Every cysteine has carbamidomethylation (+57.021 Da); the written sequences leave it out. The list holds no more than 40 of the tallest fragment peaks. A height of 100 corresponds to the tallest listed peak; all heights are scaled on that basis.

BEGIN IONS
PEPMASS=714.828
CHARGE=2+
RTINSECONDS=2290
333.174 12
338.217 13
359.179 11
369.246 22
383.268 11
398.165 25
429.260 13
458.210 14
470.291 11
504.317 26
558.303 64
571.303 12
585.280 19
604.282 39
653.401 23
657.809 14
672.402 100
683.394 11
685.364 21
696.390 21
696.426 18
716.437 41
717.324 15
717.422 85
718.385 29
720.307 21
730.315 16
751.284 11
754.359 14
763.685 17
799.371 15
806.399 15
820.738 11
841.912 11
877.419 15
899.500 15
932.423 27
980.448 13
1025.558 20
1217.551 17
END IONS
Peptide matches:
1. NPDAVNVDGWADR, probability 90%
Formula: C60H89N19O22
Theoretical neutral mass: 1427.6430 Da
Backbone bonds with an ion: 5 of 12
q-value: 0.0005
Observed mass: 1427.641 Da
Residues whose order the peaks leave open: D3-A4, N6-D8, G9-R13
Ions assigned:
ion	m/z
y5	604.282
y8	932.423
y11	1217.551
y12^2	657.809
b4	398.165

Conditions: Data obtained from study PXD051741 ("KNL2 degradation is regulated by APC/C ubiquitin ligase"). In terms of species, the sample is from Arabidopsis thaliana. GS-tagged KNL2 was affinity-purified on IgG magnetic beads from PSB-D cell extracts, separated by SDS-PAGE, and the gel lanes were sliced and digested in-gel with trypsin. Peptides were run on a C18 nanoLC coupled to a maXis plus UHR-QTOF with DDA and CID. Experimental condition: extract: IgG bead affinity purification, in-gel tryptic digest. Protein digestion was performed with trypsin. Measured on maXis.